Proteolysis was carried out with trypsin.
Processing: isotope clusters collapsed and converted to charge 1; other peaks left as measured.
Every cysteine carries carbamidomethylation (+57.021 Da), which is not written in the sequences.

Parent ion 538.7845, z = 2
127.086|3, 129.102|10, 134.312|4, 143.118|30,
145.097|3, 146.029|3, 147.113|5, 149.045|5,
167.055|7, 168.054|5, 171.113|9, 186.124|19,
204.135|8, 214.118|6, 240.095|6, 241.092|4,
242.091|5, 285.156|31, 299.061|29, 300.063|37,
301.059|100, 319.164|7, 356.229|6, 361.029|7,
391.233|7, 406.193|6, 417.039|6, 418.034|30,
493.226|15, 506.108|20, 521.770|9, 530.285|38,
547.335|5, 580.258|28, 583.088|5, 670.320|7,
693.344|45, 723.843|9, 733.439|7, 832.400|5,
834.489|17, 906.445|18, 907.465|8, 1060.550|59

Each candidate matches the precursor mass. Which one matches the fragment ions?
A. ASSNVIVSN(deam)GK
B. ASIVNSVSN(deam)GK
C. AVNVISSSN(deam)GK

AVNVISSSN(deam)GK (C).

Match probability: 99%
Labelled peaks: y1-H2O = 129.102, a2 = 143.118, y1 = 147.113, b2 = 171.113, y2-H2O = 186.124, y2 = 204.135, b3 = 285.156, y3 = 319.164, y4 = 406.193, y5 = 493.226, y6 = 580.258, y7 = 693.344